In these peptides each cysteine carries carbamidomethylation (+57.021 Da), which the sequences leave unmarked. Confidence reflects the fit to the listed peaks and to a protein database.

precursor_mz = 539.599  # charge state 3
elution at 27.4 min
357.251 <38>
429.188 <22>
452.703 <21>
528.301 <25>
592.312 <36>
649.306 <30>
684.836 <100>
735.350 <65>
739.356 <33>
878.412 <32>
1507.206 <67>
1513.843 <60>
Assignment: FTADLSDKFCKER - 90%
Calculated mass: 1615.7664 Da | Explained intensity: 49% | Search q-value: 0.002 | Precursor neutral mass: 1615.775 Da
Fragment matches: y10^2+ (649.306), y11^2+ (684.836), y12^2+ (735.350), y5 (739.356), b8 (878.412)

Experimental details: Organism of origin: Arabidopsis thaliana. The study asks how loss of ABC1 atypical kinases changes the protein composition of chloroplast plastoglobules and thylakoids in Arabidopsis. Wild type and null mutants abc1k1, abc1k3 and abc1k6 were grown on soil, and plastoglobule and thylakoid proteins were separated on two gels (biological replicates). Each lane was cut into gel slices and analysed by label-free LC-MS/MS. The sample: strain: Col-0; time: 2.5 weeks growth; medium: soil, 16 hour photoperiod. Digestion: trypsin. Acquired on Q Exactive.